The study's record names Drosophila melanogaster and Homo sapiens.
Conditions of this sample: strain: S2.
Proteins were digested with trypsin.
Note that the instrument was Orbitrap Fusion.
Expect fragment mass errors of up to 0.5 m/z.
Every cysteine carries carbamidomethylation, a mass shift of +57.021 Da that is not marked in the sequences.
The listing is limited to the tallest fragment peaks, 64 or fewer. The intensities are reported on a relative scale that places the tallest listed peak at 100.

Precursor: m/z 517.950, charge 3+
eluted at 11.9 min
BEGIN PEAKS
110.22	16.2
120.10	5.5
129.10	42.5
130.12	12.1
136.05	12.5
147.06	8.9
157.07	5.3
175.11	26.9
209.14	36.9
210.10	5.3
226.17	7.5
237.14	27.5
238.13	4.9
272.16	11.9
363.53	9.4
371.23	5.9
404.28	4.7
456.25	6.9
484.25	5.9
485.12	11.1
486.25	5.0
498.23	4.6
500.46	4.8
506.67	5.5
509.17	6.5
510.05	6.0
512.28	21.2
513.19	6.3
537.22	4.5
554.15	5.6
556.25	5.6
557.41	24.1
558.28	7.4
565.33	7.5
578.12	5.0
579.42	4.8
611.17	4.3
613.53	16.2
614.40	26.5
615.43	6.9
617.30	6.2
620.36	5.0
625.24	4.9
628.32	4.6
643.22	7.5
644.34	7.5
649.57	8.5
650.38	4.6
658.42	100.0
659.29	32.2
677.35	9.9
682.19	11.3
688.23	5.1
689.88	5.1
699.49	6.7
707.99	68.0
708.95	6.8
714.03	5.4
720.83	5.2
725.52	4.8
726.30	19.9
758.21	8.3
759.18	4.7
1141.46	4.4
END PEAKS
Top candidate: HVSDAIRDQLNKR
Conf.: confident
Other candidates: none found
Formula: C64H110N24O21; Explained intensity: 42%; Bonds covered: 6 of 12; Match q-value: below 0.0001; Protein match: Integrator complex subunit 1 (IntS1, Q9W1C5); Position in protein: 305-317; Observed mass: 1550.828 Da; Residues whose order the peaks leave open: S3-D4, A5-D8, Q9-N11
Assigned peaks:
BEGIN PEAKS
110.22	16.2 unassigned
120.10	5.5 unassigned
129.10	42.5 unassigned
130.12	12.1 unassigned
136.05	12.5 unassigned
147.06	8.9 unassigned
157.07	5.3 y1-H2O+
175.11	26.9 y1+
209.14	36.9 a2+
210.10	5.3 unassigned
226.17	7.5 unassigned
237.14	27.5 b2+
238.13	4.9 unassigned
272.16	11.9 unassigned
363.53	9.4 unassigned
371.23	5.9 unassigned
404.28	4.7 unassigned
456.25	6.9 unassigned
484.25	5.9 unassigned
485.12	11.1 unassigned
486.25	5.0 unassigned
498.23	4.6 unassigned
500.46	4.8 unassigned
506.67	5.5 unassigned
509.17	6.5 unassigned
510.05	6.0 unassigned
512.28	21.2 unassigned
513.19	6.3 unassigned
537.22	4.5 unassigned
554.15	5.6 unassigned
556.25	5.6 unassigned
557.41	24.1 y9++
558.28	7.4 unassigned
565.33	7.5 unassigned
578.12	5.0 unassigned
579.42	4.8 unassigned
611.17	4.3 unassigned
613.53	16.2 unassigned
614.40	26.5 unassigned
615.43	6.9 unassigned
617.30	6.2 unassigned
620.36	5.0 unassigned
625.24	4.9 b11++
628.32	4.6 unassigned
643.22	7.5 unassigned
644.34	7.5 unassigned
649.57	8.5 y11-H2O++
650.38	4.6 unassigned
658.42	100.0 y5+
659.29	32.2 y5+ iso1
677.35	9.9 unassigned
682.19	11.3 unassigned
688.23	5.1 unassigned
689.88	5.1 unassigned
699.49	6.7 unassigned
707.99	68.0 y12++
708.95	6.8 unassigned
714.03	5.4 unassigned
720.83	5.2 unassigned
725.52	4.8 unassigned
726.30	19.9 unassigned
758.21	8.3 unassigned
759.18	4.7 unassigned
1141.46	4.4 unassigned
END PEAKS